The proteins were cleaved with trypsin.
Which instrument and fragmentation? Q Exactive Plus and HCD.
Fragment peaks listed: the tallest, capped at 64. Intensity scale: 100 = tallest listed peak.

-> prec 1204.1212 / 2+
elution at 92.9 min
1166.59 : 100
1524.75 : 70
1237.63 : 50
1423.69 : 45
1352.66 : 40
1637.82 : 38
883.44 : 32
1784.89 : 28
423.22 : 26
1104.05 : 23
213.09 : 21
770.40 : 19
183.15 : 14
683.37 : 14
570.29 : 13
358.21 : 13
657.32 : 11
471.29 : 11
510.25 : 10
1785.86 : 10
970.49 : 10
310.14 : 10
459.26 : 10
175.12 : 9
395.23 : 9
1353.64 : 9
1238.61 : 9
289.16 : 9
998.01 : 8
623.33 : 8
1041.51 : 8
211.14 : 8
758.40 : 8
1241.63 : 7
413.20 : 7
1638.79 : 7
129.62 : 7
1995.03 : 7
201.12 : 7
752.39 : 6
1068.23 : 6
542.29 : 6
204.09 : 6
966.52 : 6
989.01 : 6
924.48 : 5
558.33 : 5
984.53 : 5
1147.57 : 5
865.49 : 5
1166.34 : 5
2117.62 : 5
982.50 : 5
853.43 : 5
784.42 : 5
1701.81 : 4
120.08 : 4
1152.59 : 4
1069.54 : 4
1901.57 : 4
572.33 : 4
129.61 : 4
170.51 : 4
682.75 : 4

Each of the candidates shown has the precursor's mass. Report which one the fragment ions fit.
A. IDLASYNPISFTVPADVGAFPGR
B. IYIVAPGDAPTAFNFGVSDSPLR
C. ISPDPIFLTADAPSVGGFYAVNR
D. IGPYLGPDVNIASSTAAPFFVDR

ISPDPIFLTADAPSVGGFYAVNR, choice C. Count the b and y ions that match: 4 for A, 3 for B, 24 for C and 3 for D.

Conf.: almost certain
Identified fragments:
y11	1166.59
y15	1524.75
y12	1237.63
y14	1423.69
y13	1352.66
y16	1637.82
y8	883.44
y17	1784.89
PDPI internal	423.22
y21++	1104.05
PD internal	213.09
b7	770.40
PI-CO internal	183.15
PDPIFL internal	683.37
PDPIF internal	570.29
PIF internal	358.21
PIFL internal	471.29
b5	510.25
PDP internal	310.14
y4	459.26
y1	175.12
y2	289.16
y19++	998.01
b6	623.33
PI internal	211.14
b12	1241.63
b4	413.20
y19	1995.03
b2	201.12
b7-H2O	752.39
b9-H2O	966.52
y19-H2O++	989.01
b9	984.53
y22++	1147.57
b8-H2O	865.49
y9	982.50
immonium F	120.08
b11-H2O	1152.59
y10	1069.54